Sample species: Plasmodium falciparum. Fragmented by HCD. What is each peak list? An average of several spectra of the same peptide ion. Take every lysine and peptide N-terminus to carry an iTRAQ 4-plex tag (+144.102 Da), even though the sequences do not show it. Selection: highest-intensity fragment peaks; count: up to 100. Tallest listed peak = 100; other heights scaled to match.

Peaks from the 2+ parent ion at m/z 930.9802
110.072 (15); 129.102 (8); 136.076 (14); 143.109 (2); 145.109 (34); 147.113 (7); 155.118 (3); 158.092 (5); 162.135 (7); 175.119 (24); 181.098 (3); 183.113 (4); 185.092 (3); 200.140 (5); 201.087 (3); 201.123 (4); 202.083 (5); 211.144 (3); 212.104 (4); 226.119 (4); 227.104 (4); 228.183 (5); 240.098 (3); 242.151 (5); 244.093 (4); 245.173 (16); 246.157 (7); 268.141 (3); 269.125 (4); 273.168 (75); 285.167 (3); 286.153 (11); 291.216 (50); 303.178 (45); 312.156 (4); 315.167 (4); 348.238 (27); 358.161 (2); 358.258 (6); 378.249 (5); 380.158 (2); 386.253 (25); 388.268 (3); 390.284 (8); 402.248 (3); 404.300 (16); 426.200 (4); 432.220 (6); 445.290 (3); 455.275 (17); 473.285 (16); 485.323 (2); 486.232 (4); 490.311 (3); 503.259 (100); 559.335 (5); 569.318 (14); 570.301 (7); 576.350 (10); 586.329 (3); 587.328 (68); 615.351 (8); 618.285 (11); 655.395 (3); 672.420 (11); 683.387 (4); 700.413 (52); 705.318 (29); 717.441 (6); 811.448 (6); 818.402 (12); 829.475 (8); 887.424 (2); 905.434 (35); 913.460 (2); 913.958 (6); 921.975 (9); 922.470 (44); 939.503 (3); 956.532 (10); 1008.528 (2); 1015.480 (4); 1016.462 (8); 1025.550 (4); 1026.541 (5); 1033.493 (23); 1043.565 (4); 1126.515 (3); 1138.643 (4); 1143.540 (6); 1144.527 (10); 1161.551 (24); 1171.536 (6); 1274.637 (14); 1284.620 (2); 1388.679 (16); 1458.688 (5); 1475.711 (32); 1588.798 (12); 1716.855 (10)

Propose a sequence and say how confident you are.
QISNLQQSISDAEQR (prob. 0.99)

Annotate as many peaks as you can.
ion	m/z
y1	175.119
y2	303.178
y3	432.220
y4	503.259
y5	618.285
y6	705.318
y7	818.402
y8	905.434
y9	1033.493
y10	1161.551
y11	1274.637
y12	1388.679
y13	1475.711
y14	1588.798
b1	273.168
b2	386.253
b3	473.285
b4	587.328
b5	700.413
b7	956.532
b8	1043.565
y1-NH3	158.092
y2-H2O	285.167
y2-NH3	286.153
y4-NH3	486.232
y8-H2O	887.424
y9-H2O	1015.480
y9-NH3	1016.462
y10-H2O	1143.540
y10-NH3	1144.527
y13-NH3	1458.688
b3-H2O	455.275
b4-H2O	569.318
b4-NH3	570.301
b5-NH3	683.387
b6-NH3	811.448
b7-NH3	939.503
b8-H2O	1025.550
b8-NH3	1026.541
b9-H2O	1138.643
a1	245.173
a2	358.258
a3	445.290
a4	559.335
a5	672.420
precursor-H2O(2+)	921.975
precursor-NH3(2+)	922.470
internal IS-H2O	183.113
internal AE	201.087
internal IS	201.123
internal SN	202.083
internal LQ	242.151
internal ISN	315.167
cleaved tag	145.109

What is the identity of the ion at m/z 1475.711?
The peak at m/z 1475.711 is assigned to y13, which represents the last 13 residues (SNLQQSISDAEQR), charge 1+.

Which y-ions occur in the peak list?
y1, y2, y3, y4, y5, y6, y7, y8, y9, y10, y11, y12, y13 and y14.

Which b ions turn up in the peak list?
b1, b2, b3, b4, b5, b7 and b8.